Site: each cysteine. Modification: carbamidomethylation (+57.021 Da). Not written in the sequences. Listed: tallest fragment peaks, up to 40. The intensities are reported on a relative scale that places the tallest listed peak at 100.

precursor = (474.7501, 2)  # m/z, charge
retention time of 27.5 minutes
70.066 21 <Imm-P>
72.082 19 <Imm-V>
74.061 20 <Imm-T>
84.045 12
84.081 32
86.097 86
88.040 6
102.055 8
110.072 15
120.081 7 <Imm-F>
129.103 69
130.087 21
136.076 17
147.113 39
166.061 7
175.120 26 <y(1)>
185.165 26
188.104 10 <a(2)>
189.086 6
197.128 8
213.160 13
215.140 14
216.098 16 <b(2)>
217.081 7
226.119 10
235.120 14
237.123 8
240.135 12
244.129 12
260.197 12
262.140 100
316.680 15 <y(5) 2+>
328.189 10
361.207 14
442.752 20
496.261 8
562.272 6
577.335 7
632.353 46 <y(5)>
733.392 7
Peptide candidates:
#1 NTTPNFVR, 90%
PTMs: none
Theoretical neutral mass: 947.4825 Da
Error: +3.3 ppm
Matched intensity: 22%
Backbone bonds with an ion: 3 of 7
From protein: Myosin-11 (Myh11, Q69ZX3)
Organism: Mus musculus
Neutral mass: 947.486 Da
Order not shown by the fragments: N1-T2, P4-V7

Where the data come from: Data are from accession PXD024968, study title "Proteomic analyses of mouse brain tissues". The sample analysed here came from Mus musculus. Tissue proteins run briefly into an SDS-PAGE gel, single band excised, trypsin digested; label-free shotgun LC-MS/MS on a Q Exactive HF; Mascot search against mouse SwissProt. The protease used was trypsin. Fragmentation by HCD; spectra measured on Q Exactive HF.